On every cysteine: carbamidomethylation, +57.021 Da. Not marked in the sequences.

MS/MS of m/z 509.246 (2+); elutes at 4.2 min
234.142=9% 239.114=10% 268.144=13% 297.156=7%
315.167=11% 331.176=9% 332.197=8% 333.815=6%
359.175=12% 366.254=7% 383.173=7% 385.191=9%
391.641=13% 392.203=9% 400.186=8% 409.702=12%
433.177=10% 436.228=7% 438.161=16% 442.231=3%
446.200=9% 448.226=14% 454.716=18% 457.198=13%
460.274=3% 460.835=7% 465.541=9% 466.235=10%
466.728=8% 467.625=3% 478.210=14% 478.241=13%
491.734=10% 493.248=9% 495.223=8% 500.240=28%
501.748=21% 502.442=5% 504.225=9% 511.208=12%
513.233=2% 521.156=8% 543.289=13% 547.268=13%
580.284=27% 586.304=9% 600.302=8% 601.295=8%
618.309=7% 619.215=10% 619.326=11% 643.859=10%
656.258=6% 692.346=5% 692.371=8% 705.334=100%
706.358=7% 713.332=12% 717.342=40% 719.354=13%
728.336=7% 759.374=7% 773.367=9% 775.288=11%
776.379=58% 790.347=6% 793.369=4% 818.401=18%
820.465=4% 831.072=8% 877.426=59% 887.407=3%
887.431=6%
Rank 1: AQTHSFNGR
Conf.: 98%
Modifications: none
Share of listed intensity explained: 16%
Bonds covered: 4 of 8
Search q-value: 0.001
Protein: DNA-directed RNA polymerase subunit beta (rpoB, Q57CP8)
Location: 2-10
Species: Brucella abortus
Precursor neutral mass: 1016.477 Da
Residues the ladder does not order: A1-Q2, F6-R9
Peaks accounted for: {"359.18": "y6^2", "409.70": "y7^2", "493.25": "y4", "500.24": "precursor-H2O^2", "580.28": "y5", "717.34": "y6", "818.40": "y7"}

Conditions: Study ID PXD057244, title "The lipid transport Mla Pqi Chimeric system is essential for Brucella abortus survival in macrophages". The sample was taken from Brucella abortus. Experimental condition: material: cell lysate; extract: Strep-tag affinity pull-down of MpcA (MagStrep XT beads). Enzyme: trypsin. Source instrument: timsTOF Pro.